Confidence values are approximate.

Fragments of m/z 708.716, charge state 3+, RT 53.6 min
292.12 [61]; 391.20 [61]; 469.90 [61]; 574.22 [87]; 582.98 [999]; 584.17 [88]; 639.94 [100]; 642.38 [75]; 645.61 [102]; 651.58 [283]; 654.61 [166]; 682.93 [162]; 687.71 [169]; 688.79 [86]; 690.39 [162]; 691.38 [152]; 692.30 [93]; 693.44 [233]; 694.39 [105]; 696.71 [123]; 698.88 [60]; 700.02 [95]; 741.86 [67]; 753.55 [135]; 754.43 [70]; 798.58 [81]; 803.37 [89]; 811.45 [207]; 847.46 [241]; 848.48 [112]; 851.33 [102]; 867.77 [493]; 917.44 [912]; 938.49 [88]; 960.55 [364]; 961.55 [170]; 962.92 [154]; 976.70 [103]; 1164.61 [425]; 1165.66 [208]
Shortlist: {"YKVLNASAIPEGQYIDSKK": 0.90}
Modified residues: none
Molecular formula: C96H154N24O30
Intensity explained: 58%
Protein: Myosin-2 (Myh2, G3UW82)
Residues: 729-747
Protein's organism: Mus musculus
Order not shown by the fragments: Y1-K2, L4-A8, P10-E11, G12-Q13, Y14-K19
Fragment ions: 292.12 = b2, 391.20 = b3, 469.90 = y8++, 582.98 = y10++, 753.55 = y6, 754.43 = y6 iso1, 847.46 = b8, 848.48 = b8 iso1, 867.77 = y16++, 917.44 = y17++, 938.49 = y8, 960.55 = b9, 961.55 = b9 iso1, 1164.61 = y10, 1165.66 = y10 iso1

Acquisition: This one is from Mus musculus. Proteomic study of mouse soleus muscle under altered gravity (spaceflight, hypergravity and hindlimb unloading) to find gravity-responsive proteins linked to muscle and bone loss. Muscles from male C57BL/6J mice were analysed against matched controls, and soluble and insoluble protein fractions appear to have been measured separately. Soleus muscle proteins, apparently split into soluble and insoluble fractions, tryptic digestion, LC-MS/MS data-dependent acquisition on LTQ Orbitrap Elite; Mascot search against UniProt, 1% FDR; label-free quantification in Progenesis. Sample conditions: strain: C57BL/6J; material: soleus muscle; treatment: hypergravity. Protein cleavage by trypsin. Acquisition instrument: LTQ Orbitrap Elite. Fragments were measured at unit resolution, so match them within 0.5 m/z.